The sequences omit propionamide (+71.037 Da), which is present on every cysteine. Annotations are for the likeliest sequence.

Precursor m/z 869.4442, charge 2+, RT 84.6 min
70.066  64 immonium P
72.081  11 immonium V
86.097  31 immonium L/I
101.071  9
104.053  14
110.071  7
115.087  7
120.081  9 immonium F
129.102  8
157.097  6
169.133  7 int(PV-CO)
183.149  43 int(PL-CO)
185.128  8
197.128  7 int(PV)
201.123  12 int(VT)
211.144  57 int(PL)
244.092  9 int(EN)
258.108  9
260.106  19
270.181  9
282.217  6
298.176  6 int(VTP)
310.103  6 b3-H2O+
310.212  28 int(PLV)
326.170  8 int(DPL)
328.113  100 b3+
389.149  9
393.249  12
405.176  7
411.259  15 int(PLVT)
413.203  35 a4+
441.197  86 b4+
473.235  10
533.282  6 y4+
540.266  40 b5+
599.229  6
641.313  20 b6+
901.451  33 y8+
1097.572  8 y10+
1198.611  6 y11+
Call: DDPLVTPVPAAENPFR
Assignment confidence: probable
Elemental formula: C78H120N20O25 | Calculated monoisotopic mass: 1736.8733 Da | Bond coverage: 6 of 15 | Protein match: Guanine nucleotide-binding protein G(I)/G(S)/G(O) subunit gamma-8 (GNG8, Q9UK08) | Protein's organism: Homo sapiens

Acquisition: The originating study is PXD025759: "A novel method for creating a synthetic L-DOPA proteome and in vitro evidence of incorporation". The sample material stems from Homo sapiens. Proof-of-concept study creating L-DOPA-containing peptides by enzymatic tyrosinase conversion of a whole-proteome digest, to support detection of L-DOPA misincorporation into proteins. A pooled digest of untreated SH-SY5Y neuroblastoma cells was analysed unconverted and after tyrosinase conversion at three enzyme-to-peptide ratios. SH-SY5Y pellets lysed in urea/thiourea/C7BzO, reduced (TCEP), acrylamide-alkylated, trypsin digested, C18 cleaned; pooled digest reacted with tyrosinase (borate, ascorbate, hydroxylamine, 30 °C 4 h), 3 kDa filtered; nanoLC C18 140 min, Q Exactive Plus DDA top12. Sample conditions: strain: SH-SY5Y; material: cell lysate tryptic digest (pooled, untreated cells); treatment: none (unconverted control digest); dose: none. For digestion, trypsin was used.